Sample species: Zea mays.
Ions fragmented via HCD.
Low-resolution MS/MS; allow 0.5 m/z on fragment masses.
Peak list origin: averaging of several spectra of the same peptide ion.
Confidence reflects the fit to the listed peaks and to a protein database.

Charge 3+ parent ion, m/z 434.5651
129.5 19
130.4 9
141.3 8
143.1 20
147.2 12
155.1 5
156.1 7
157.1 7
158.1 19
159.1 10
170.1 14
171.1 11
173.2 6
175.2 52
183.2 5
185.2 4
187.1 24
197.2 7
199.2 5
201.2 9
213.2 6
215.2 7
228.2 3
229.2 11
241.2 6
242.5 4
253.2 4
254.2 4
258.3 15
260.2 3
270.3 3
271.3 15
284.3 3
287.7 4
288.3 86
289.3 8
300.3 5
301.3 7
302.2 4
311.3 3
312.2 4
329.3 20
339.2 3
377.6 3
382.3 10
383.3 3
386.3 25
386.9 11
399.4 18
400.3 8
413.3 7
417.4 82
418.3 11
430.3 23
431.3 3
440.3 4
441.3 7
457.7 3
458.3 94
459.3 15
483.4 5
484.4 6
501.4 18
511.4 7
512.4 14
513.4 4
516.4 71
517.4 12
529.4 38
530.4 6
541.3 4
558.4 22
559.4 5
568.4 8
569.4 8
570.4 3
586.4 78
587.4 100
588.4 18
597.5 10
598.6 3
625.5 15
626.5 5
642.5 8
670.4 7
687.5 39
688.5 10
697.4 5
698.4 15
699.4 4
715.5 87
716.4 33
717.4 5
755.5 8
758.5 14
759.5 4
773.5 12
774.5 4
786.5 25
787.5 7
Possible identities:
#1 RTAEAGEAVELR - firm, 99%
Modifications: none
Monoisotopic mass: 1300.6735 Da
Matched intensity: 64%
Bonds covered: 10 of 11
Residues whose order the peaks leave open: R1-T2
Peaks accounted for:
ion	m/z
y1	175.2
y2	288.3
y3	417.4
y4	516.4
y5	587.4
y7	773.5
b2	258.3
b3	329.3
b4	458.3
b5	529.4
b6	586.4
b7	715.5
b8	786.5
y1-17	158.1
y2-18	270.3
y2-17	271.3
y3-18	399.4
y7-18	755.5
b2-17	241.2
b3-17	312.2
b4-18	440.3
b4-17	441.3
b5-18	511.4
b6-18	568.4
b7-18	697.4
a3	301.3
a4	430.3
a5	501.4
y6-18 or b7-17	698.4
y3 13C	418.3
b4 13C	459.3
y4 13C	517.4
b5 13C	530.4
y5 13C	588.4
y7 13C	774.5
b8 13C	787.5